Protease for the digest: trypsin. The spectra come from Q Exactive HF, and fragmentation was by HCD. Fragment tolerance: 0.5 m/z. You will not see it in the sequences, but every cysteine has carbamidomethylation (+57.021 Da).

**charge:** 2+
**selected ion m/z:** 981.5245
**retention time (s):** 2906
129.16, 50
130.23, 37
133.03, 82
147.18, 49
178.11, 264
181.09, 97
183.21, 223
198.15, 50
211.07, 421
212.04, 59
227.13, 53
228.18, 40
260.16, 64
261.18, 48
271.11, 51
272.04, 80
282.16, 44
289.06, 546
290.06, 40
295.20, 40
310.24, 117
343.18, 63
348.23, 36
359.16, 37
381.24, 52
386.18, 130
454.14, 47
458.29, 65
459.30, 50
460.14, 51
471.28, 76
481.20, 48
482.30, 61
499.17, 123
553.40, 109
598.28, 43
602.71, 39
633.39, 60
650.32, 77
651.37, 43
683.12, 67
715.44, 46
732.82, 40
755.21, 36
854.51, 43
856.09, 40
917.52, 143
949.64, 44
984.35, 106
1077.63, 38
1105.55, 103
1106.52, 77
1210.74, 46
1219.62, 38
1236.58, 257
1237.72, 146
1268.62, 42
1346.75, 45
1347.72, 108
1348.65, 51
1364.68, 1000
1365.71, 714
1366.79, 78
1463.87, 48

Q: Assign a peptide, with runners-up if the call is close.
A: CQPLVPGPELRPSAAELK, near certain, 99%

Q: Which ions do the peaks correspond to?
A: 147.18 y1, 260.16 y2, 460.14 y4, 715.44 y7, 984.35 y9, 1210.74 y11, 1364.68 y13, 1463.87 y14, 289.06 b2, 386.18 b3, 499.17 b4, 598.28 b5, 854.51 y8-NH3, 1346.75 y13-H2O, 1347.72 y13-NH3, 271.11 b2-H2O, 272.04 b2-NH3, 481.20 b4-H2O, 482.30 b4-NH3, 133.03 a1, 471.28 a4, 1219.62 a11, 1348.65 y13-NH3 iso1, 1365.71 y13 iso1

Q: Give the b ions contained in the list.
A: b2, b3, b4 and b5.

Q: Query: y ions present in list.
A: y1, y2, y4, y7, y9, y11, y13 and y14.

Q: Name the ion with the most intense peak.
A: The peak at m/z 1364.68 is y13: the last 13 residues (PGPELRPSAAELK), charge 1+.

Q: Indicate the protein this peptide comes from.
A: LIM domain-containing protein 1 (LIMD1, Q9UGP4), residues 431 to 448.